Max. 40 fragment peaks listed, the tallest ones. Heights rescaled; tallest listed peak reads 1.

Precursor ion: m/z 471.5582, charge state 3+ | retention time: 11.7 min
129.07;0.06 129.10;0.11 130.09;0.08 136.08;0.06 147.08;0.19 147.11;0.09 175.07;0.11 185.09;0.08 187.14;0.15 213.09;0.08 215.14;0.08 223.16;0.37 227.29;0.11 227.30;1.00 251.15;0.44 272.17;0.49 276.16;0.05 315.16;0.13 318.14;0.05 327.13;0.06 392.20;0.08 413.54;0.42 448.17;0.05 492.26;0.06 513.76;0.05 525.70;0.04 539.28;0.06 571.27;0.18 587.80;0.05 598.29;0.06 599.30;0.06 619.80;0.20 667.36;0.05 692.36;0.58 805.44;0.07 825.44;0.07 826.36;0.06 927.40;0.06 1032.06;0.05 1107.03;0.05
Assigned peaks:
ion	m/z
y4+	492.26
y5++ +H	315.16
y7+ +PV	825.44
y9++ +NS	513.76
y10++ +D	571.27
y11++ +P	619.80
y11+++	413.54
b2+ +SS	175.07
y10-CH4SO++	539.28
y11-CH4SO++	587.80
a2+	147.08
Call: SSPDNSPVHGM(+15.99)LR
Conf.: 0.99
Modified residues: oxidation on M11 | Calculated mass: 1411.6514 Da | Precursor error: +1.0 ppm | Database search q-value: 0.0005 | Precursor neutral mass: 1411.653 Da | Residues whose order the peaks leave open: N5-S6, P7-V8, G10-R13

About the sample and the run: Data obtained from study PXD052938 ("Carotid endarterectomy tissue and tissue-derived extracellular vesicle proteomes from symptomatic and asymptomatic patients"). Origin (species): Homo sapiens. Digestion enzyme: trypsin. Fragmentation: HCD; instrument: Orbitrap Exploris 480.